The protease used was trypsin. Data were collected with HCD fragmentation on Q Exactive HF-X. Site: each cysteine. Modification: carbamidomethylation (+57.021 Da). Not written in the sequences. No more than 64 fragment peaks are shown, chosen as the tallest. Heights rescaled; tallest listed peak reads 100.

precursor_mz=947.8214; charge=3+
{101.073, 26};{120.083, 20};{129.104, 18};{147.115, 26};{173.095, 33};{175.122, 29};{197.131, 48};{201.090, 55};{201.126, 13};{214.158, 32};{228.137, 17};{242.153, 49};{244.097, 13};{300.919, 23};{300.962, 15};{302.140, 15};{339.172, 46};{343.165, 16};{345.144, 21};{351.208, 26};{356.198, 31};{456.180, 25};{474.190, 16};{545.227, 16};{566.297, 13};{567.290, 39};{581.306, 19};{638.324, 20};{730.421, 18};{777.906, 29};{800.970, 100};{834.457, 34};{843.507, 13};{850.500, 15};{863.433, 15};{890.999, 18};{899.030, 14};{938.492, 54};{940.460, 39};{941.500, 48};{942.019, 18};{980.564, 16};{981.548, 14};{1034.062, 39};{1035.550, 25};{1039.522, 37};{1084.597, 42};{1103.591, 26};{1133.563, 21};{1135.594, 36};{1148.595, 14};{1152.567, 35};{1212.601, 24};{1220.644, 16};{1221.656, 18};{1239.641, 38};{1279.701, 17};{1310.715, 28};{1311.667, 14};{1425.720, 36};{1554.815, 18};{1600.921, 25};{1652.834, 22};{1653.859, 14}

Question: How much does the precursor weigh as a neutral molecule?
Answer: Neutral mass: 2840.442 Da; formula: (m/z − 1.00728) × 3.

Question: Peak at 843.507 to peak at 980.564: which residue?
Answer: The gap equals 137.057 and corresponds to histidine (H), which has a residue mass of 137.059.

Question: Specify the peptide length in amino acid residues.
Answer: Its length is 26 residues.

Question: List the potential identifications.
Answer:
1. AETDQETGQTIISGMGELHLDIIVDR - confident

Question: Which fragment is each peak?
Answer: 175.122 = y1; 730.421 = y6; 843.507 = y7; 980.564 = y8; 1279.701 = y11; 1554.815 = y14; 777.906 = y14++; 834.457 = y15++; 890.999 = y16++; 1034.062 = y19++; 1084.597 = y20++; 201.090 = b2; 302.140 = b3; 545.227 = b5; 173.095 = a2; 345.144 = int(TDQ); 474.190 = int(ETDQ); 101.073 = imm Q

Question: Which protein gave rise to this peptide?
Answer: Elongation factor G (fusA, A0A1D2JVD7, Brochothrix thermosphacta), residues 437 to 462.

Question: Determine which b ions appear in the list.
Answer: b2, b3 and b5.